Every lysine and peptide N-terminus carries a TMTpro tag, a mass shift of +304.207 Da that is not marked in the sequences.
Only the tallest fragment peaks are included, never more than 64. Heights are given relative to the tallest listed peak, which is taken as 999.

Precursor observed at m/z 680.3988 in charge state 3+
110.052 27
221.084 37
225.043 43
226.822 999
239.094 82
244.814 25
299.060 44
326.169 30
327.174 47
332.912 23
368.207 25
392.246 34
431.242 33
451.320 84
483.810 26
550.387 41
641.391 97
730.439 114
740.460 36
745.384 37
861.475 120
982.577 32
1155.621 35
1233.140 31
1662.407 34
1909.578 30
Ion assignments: 861.475 is b6, 730.439 is b5, 641.391 is y2, 451.320 is y1, 740.460 is y3, 392.246 is b1, 982.577 is y5
Best candidate: SPIAGMPVLEVW(+3.99)K
Conf.: 90%
Modified residues: oxidation to kynurenine on W12
Molecular formula: C82[13C]14H157N17[15N]4O24S
Calculated monoisotopic mass: 2038.1782 Da
Error: -1.8 ppm
Matched intensity: 24%
Cleavages seen: 7 of 12
Order not fixed by the main ion series: P2-G5, P7-V8, L9-E10

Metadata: Protein cleavage by trypsin. MS instrument: Orbitrap Fusion Lumos.